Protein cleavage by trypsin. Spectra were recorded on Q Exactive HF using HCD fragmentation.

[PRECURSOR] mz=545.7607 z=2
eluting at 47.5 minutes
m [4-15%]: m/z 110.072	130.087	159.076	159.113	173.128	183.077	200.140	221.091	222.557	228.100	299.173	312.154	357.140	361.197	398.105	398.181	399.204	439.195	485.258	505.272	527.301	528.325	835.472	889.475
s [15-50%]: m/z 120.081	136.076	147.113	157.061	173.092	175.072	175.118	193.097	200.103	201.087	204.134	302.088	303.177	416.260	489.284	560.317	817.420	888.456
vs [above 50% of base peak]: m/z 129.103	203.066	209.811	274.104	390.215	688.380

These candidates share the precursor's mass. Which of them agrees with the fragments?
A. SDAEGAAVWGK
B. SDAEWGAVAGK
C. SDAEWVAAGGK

SDAEGAAVWGK, candidate A.

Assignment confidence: almost certain
Assignments: [(688.380, "y7"), (203.066, "b2"), (390.215, "y3"), (129.103, "y1-H2O"), (274.104, "b3"), (200.103, "internal-GAA"), (817.420, "y8"), (888.456, "y9"), (560.317, "y5"), (175.072, "a2"), (204.134, "y2"), (147.113, "y1"), (201.087, "internal-AE"), (173.092, "internal-AE-CO"), (489.284, "y4"), (299.173, "internal-GAAV"), (183.077, "internal-AE-H2O"), (130.087, "y1-NH3")]